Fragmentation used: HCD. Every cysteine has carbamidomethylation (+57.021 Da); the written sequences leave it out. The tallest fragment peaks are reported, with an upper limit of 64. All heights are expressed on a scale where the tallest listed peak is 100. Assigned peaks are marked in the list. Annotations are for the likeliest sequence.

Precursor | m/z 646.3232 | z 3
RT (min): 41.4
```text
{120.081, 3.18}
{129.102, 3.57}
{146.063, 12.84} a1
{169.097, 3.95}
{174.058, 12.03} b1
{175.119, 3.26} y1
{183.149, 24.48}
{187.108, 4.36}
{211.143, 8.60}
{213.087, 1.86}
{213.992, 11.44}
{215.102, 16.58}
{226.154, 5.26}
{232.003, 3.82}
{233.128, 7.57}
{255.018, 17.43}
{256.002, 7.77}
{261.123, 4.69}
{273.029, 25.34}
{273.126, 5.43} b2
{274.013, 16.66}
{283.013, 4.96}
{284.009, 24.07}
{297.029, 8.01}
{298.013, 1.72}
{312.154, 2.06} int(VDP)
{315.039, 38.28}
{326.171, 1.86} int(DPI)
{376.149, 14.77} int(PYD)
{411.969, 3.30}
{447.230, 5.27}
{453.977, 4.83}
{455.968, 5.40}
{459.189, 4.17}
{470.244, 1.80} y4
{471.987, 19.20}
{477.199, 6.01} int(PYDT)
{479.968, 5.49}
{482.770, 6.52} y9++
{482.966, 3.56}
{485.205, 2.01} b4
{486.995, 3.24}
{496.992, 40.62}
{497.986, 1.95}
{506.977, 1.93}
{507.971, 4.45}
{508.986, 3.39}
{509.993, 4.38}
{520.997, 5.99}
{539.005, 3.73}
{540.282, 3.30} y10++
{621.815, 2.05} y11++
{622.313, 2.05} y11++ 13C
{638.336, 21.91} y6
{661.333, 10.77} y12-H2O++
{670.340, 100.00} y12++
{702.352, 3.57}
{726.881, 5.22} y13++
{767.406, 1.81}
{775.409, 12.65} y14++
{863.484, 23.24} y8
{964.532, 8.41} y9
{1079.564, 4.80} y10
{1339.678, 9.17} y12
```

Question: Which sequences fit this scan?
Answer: (ac)-MVDPIPYDTPKPAGHTR (0.99)